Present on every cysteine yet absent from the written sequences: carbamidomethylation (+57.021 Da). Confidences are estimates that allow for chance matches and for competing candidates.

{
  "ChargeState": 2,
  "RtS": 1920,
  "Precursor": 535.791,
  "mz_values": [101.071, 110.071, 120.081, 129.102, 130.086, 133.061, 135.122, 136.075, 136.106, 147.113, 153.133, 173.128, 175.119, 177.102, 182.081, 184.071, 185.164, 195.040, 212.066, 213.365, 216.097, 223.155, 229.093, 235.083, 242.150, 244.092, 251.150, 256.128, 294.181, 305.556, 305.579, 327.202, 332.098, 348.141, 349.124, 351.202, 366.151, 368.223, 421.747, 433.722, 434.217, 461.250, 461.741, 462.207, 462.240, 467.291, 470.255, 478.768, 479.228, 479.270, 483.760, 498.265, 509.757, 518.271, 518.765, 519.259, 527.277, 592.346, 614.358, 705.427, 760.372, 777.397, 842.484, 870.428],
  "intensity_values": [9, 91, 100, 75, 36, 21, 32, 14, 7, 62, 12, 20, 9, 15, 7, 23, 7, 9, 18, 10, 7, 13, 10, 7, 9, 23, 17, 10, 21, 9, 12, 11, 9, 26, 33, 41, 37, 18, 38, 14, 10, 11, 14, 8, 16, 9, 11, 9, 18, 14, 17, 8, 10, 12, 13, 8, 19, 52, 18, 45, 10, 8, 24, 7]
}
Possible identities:
  NNHLLQGFK (0.99)
Modified residues: none | Calculated mass: 1069.5669 Da | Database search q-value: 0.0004 | From protein: Alpha-2-HS-glycoprotein (Ahsg, P29699) | Stretches of unproven order: L5-Q6
Annotation: 101.071 (immonium Q) | 110.071 (immonium H) | 120.081 (immonium F) | 129.102 (y1-H2O+) | 130.086 (y1-NH3+) | 147.113 (y1+) | 212.066 (b2-NH3+) | 223.155 (internal HL-CO) | 229.093 (b2+) | 242.150 (internal LQ) | 251.150 (internal HL) | 294.181 (y2+) | 348.141 (b3-H2O+) | 349.124 (b3-NH3+) | 351.202 (y3+) | 366.151 (b3+) | 421.747 (y7++) | 461.250 (y4-H2O+) | 462.207 (b4-NH3+) | 470.255 (y8-NH3++) | 478.768 (y8++) | 527.277 (prec-NH3++) | 592.346 (y5+) | 705.427 (y6+) | 760.372 (b7-NH3+) | 777.397 (b7+) | 842.484 (y7+)

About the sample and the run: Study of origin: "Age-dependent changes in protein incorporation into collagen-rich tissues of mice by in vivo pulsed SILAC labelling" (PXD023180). The specimen is from Mus musculus. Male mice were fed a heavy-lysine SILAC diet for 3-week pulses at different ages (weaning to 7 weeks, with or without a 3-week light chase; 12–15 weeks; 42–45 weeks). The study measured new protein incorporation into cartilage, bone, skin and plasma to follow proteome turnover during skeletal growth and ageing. Sample conditions: treatment: pulsed SILAC heavy lysine diet. The digest was prepared with trypsin. Fragmentation method: HCD.